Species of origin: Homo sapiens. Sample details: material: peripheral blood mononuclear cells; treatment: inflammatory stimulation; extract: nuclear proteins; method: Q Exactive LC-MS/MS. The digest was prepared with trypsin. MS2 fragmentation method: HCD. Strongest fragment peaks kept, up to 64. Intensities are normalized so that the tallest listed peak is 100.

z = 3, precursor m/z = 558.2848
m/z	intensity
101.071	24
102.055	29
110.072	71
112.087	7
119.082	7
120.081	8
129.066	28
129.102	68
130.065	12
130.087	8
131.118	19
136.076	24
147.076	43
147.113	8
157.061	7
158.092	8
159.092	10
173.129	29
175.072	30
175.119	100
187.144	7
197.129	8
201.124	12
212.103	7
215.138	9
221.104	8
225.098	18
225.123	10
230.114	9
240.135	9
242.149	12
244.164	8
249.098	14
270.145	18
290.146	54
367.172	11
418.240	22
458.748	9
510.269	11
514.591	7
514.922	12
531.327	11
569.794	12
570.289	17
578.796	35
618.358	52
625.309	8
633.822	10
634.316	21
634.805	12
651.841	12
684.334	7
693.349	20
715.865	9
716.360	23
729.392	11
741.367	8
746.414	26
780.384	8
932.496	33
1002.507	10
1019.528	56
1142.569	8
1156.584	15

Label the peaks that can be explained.
- 101.071: Q immonium
- 110.072: H immonium
- 112.087: R-NH3 immonium
- 147.076: a2
- 157.061: b2-H2O
- 158.092: y1-NH3
- 159.092: W immonium
- 173.129: int SL-CO
- 175.072: b2
- 175.119: y1
- 187.144: int LT-CO
- 197.129: int LT-H2O
- 201.124: int SL
- 212.103: int TQ-H2O
- 215.138: int LT
- 225.098: int HS
- 230.114: int TQ
- 270.145: b3-H2O
- 290.146: y2
- 367.172: int TQH
- 418.240: y3
- 510.269: y8++
- 531.327: y4
- 569.794: y9-H2O++
- 570.289: y9-NH3++
- 578.796: y9++
- 618.358: y5
- 633.822: y10-H2O++
- 634.316: y10-NH3++
- 693.349: y11++
- 729.392: y6-NH3
- 746.414: y6
- 932.496: y7
- 1002.507: y8-NH3
- 1019.528: y8
- 1156.584: y9

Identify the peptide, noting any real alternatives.
SSLTQHSWQSLKDR (very strong)

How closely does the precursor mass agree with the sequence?
By calculation the m/z is 558.2849, which means an error of -0.2 ppm.

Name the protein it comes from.
Telomeric repeat-binding factor 2-interacting protein 1 (TERF2IP, Q9NYB0), residues 170 to 183.

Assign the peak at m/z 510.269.
The ion y8++ accounts for m/z 510.269: the last 8 residues (SWQSLKDR), charge 2+.